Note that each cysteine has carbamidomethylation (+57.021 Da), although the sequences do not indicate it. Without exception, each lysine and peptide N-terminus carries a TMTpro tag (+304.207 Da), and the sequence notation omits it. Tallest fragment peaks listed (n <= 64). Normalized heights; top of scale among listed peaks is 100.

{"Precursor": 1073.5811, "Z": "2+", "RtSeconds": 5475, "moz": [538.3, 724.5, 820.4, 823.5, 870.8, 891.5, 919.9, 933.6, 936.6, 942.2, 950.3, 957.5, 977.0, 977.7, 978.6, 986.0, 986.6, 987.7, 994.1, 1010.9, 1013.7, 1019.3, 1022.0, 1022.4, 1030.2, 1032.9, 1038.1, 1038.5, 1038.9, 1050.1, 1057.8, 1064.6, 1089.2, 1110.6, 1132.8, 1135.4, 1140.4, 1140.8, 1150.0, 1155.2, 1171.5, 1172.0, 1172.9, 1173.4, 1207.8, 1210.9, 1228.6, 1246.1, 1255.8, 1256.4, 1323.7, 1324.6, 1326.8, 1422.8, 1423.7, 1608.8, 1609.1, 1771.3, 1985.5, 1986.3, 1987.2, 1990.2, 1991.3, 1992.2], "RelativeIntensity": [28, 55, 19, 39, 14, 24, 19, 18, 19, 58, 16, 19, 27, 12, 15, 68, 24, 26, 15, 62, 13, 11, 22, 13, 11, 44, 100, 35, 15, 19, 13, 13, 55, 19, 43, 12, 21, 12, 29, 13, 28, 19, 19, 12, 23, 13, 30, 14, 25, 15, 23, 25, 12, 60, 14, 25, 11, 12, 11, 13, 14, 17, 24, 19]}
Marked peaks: b11 1422.8, y3 724.5, y4 823.5, y2 538.3, y8 1255.8, b12 1608.8, b6 891.5, b10 1323.7, y5 936.6, b5 820.4, b7 978.6, b11 iso1 1423.7, prec-H2O++ 1064.6, y9 1326.8
Candidates, best first: {"AGCQVASTMLVWSK": "high"}
Molecular formula: C82[13C]14H158N20[15N]4O26S2
Theoretical neutral mass: 2145.1572 Da
Precursor mass error: -4.4 ppm
Share of listed intensity explained: 24%
Cleavages seen: 7 of 13
Neutral mass: 2145.148 Da

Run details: Source organism: Macaca mulatta. Experimental condition: run type: fraction series; material: seminal fluid; mixed conditions: pre-THC, moderate THC, heavy THC and post-discontinuation samples plus pooled reference. The peptides come from proteins digested with trypsin. Analysis was carried out on Orbitrap Fusion. Fragment m/z values are accurate only to about 0.5.